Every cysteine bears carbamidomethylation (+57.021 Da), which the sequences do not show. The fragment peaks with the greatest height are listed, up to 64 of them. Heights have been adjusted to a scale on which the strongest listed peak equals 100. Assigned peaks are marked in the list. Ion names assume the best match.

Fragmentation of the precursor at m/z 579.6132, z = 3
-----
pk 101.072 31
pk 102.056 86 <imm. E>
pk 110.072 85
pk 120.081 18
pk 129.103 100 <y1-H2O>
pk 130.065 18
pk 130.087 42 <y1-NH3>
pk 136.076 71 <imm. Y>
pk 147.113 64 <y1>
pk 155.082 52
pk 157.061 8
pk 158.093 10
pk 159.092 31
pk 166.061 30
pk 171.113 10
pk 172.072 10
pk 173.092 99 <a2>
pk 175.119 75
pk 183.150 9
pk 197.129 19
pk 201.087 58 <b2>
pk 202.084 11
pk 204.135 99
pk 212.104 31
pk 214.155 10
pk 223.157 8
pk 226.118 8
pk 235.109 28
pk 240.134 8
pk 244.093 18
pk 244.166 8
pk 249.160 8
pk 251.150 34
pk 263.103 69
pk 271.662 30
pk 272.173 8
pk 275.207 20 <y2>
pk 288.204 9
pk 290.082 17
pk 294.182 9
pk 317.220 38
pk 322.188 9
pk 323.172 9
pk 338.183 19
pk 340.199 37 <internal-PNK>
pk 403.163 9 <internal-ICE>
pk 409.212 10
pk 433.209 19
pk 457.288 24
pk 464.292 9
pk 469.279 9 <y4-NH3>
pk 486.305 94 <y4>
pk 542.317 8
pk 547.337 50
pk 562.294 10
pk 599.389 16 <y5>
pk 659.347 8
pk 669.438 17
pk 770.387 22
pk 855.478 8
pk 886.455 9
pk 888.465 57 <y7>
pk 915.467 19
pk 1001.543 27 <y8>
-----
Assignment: AEGNSNYICELPNKK (almost certain)
Chemical formula: C73H117N21O26S
Precursor error: -1.2 ppm
Bond coverage: 7 of 14
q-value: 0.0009
Source protein: S1-like domain-containing protein (NCU06553, Q1K8F3)
Species: Neurospora crassa
Measured neutral mass: 1735.818 Da
Residues whose order the peaks leave open: A1-E2, G3-Y7, C9-E10, P12-N13

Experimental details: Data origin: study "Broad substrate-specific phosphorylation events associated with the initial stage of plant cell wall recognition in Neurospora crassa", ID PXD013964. The sample derives from Neurospora crassa. Digestion of the proteins employed trypsin. Instrument: Q Exactive.